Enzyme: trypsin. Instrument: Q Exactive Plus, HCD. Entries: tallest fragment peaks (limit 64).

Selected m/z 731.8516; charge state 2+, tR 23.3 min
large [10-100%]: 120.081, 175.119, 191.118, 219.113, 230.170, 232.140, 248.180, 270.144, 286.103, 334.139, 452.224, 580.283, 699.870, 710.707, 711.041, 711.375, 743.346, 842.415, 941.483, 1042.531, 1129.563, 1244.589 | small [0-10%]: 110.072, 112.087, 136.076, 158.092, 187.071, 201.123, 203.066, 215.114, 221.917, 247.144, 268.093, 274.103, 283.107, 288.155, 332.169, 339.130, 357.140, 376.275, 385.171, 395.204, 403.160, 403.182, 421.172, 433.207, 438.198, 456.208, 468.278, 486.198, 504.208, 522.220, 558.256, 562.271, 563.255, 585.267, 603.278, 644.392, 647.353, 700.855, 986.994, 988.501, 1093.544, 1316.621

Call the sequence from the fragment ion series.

With a charge of 2+, the precursor at m/z 731.8516 amounts to 1461.689 Da as a neutral molecule.

y series, read from the C-terminus, beginning at water plus a proton (19.018):
y1 175.119: +156.101 = R
y2 232.140: +57.021 = G
y3 395.204: +163.064 = Y
y4 452.224: +57.020 = G
y5 580.283: +128.059 = Q
y6 743.346: +163.063 = Y
y7 842.415: +99.069 = V
y8 941.483: +99.068 = V
y9 1042.531: +101.048 = T
y10 1129.563: +87.032 = S
y11 1244.589: +115.026 = D
Step from the last y ion to MH+: 218.11 = possibly A + F (order not shown)

Take a proton (1.007) as the start and read the b series from the N-terminus:
b2 219.113: +218.106 = possibly A + F (order not shown)
b3 334.139: +115.026 = D
b4 421.172: +87.033 = S
b5 522.220: +101.048 = T

These singly charged ions give only part of the sequence: [218.106]DSTVVYQGYGR.

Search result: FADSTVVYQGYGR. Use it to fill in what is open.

FA weighs 218.106, for the gap of 218.106.
Whole peptide: calculated 1461.689 Da, measured 1461.689.

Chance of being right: 99%
Peak identities:
immonium F 120.081
y7 842.415
y6 743.346
a2 191.118
b2 219.113
y8 941.483
b3 334.139
y4 452.224
y11 1244.589
y9 1042.531
y5 580.283
y10 1129.563
y1 175.119
y2 232.140
internal-STV-H2O 270.144
b5-H2O 504.208
y5-NH3 563.255
internal-DS 203.066
b4 421.172
y3 395.204
immonium Y 136.076
internal-AD 187.071
y2-NH3 215.114
internal-STV 288.155
b6-H2O 603.278
internal-ADS 274.103
b5 522.220
b4-H2O 403.160
internal-DSTV 403.182
internal-TV 201.123
y1-NH3 158.092
immonium R-NH3 112.087